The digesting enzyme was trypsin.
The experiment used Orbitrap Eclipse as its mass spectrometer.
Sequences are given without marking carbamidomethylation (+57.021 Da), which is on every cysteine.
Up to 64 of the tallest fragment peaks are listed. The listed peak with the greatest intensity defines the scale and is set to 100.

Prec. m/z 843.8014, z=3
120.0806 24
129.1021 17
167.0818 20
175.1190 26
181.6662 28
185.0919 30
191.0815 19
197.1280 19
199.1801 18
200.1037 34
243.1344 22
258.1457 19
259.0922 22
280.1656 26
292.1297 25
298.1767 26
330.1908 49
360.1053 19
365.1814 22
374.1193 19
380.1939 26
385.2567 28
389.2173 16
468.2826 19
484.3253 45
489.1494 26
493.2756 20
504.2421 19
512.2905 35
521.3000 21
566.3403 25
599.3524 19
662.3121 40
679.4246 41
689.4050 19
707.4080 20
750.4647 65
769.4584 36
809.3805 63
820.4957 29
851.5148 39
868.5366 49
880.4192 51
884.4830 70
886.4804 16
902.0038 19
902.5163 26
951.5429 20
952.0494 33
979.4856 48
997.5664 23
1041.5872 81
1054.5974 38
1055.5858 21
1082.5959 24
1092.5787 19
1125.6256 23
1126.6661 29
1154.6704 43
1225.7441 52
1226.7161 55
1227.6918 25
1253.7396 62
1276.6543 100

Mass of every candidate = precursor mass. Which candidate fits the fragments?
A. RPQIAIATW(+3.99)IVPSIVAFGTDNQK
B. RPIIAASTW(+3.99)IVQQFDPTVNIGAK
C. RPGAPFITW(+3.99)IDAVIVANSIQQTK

Selected: A, RPQIAIATW(+3.99)IVPSIVAFGTDNQK.

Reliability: probable, 90%
Assignments: imm(F) = 120.0806 | y1-H2O = 129.1021 | y2-NH3 = 258.1457 | int PSI-H2O = 280.1656 | int PSI = 298.1767 | y3 = 389.2173 | int PSIVA = 468.2826 | y4 = 504.2421 | b9-H2O++ = 512.2905 | b9++ = 521.3000 | b5 = 566.3403 | y6 = 662.3121 | b6 = 679.4246 | b7 = 750.4647 | y7 = 809.3805 | b8 = 851.5148 | y8 = 880.4192 | y9 = 979.4856 | b9 = 1041.5872 | y10 = 1092.5787 | b10 = 1154.6704 | a11 = 1225.7441 | b11 = 1253.7396 | y12 = 1276.6543